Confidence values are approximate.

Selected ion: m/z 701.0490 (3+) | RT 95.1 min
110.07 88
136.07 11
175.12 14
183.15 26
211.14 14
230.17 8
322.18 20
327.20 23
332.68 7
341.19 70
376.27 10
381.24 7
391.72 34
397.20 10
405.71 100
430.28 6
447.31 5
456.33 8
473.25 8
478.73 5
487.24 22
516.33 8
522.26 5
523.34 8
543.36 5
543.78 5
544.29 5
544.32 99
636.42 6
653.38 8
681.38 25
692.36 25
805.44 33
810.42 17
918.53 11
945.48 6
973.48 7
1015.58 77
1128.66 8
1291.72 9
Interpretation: (tmt)-SLNHEYLPILGLAEFR (0.99)
Mods: a TMT 6/10/11-plex tag on the N-terminus | Elemental formula: C95[13C]4H154N23[15N]O26 | Theoretical neutral mass: 2100.1571 Da | Precursor error: -15.2 ppm | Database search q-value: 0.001 | Protein: Aspartate aminotransferase, cytoplasmic (Got1, P05201) | Location: 66-81 | Species: Mus musculus | Precursor neutral mass: 2100.125 Da | Peptide ends: one end was not made by the enzyme
Peak annotations: 175.12: y1; 322.18: y2; 522.26: y4; 692.36: y6; 805.44: y7; 918.53: y8; 1015.58: y9; 1128.66: y10; 1291.72: y11; 430.28: b2; 544.32: b3; 681.38: b4; 341.19: b4(2+); 810.42: b5; 405.71: b5(2+); 973.48: b6; 487.24: b6(2+); 543.78: b7(2+); 332.68: b4-17(2+); 397.20: b5-17(2+); 478.73: b6-17(2+); 516.33: a3; 653.38: a4; 945.48: a6; 183.15: int. LP-28; 211.14: int. LP; 381.24: int. PILG; 110.07: imm H; 136.07: imm Y; 230.17: intact tag; 544.29: b7(2+) M+1

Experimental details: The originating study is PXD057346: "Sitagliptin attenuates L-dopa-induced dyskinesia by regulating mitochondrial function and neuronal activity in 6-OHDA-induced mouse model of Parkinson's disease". Sample from Mus musculus. Experimental condition: run type: fraction series; material: striatum; mixed conditions: vehicle + L-dopa and sitagliptin + L-dopa; fraction: fraction 07. Protease for the digest: trypsin. Acquired on Orbitrap Exploris 240 with HCD.